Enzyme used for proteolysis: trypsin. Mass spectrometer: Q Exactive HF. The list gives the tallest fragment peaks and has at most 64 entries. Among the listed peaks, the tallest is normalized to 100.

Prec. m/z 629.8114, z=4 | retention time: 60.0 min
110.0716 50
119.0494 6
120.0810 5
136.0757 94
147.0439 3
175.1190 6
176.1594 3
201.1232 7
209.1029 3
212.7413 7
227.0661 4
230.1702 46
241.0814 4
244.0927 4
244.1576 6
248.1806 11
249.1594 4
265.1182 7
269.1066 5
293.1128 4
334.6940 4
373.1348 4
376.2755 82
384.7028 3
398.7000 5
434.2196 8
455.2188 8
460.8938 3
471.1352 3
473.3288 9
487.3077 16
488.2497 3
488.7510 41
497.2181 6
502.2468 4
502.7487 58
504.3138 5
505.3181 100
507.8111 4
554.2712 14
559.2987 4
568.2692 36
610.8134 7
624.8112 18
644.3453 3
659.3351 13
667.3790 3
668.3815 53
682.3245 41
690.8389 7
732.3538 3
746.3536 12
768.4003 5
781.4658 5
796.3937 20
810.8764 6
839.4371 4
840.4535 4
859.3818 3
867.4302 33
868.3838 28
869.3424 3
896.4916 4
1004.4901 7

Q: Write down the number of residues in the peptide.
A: 16 residues long.

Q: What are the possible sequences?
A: [+229.1629]-WNEHAHMIDQEDLYEK[+229.1629]
ID confidence: near certain

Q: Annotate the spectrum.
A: imm. H = 110.0716, imm. Y = 136.0757, int(HA) = 209.1029, whole tag = 230.1702, int(NE) = 244.0927, y2-H2O++ = 244.1576, int(YE-CO) = 265.1182, int(HM) = 269.1066, int(YE) = 293.1128, y3++ = 334.6940, int(DQE) = 373.1348, y1 = 376.2755, b4++ = 398.7000, b5++ = 434.2196, b9+++ = 455.2188, y2-H2O = 487.3077, int(HMID) = 497.2181, b6++ = 502.7487, y2 = 505.3181, b7++ = 568.2692, b8++ = 624.8112, b3 = 659.3351, y3 = 668.3815, b9++ = 682.3245, b10++ = 746.3536, a4 = 768.4003, y4 = 781.4658, b4 = 796.3937, b11++ = 810.8764, a5 = 839.4371, a5 isotope = 840.4535, b12-H2O++ = 859.3818, b5 = 867.4302, b12++ = 868.3838, y5 = 896.4916, b6 = 1004.4901

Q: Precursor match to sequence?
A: Computed m/z 629.8125, giving -1.7 ppm error.